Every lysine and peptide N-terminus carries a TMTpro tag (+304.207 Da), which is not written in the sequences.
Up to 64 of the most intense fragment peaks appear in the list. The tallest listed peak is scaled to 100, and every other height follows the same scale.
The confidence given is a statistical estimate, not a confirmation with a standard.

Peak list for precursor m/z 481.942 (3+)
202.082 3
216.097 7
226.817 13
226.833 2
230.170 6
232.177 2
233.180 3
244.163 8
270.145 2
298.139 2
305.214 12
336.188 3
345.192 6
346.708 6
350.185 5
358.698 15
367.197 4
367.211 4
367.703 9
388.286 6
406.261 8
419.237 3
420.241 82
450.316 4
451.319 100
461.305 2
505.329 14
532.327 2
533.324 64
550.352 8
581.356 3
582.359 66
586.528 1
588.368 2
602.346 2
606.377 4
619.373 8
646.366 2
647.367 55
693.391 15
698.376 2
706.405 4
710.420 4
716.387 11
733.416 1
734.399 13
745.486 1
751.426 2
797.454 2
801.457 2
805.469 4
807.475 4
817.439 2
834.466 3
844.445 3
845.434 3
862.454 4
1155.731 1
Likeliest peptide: DLNSQMK
Confidence: almost certain
Calculated mass: 1442.8048 Da
Intensity explained: 75%
Bonds covered: 6 of 6
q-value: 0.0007
Protein: ATP synthase subunit b (atpF, Q6MGM2)
Location: 73-79
Organism: Bdellovibrio bacteriovorus
Observed mass: 1442.804 Da
What each peak is: y1 451.319 | y2 582.359 | y3 710.420 | y4 797.454 | b1 420.241 | b2 533.324 | b3 647.367 | b4 734.399 | b5 862.454 | y3-NH3 693.391 | b4-H2O 716.387 | b5-H2O 844.445 | b5-NH3 845.434 | a2 505.329 | a3 619.373 | a4 706.405 | a5 834.466 | int NS 202.082 | int SQ 216.097 | cleaved tag 305.214

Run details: Sample species: Bdellovibrio bacteriovorus HD100. Experimental condition: strain: HD100 and K-12 MG1655; material: cell pellet; genotype: wild type; medium: Ca/HEPES buffer. Digestion protease: trypsin. The mass spectrometer was Orbitrap Fusion Lumos.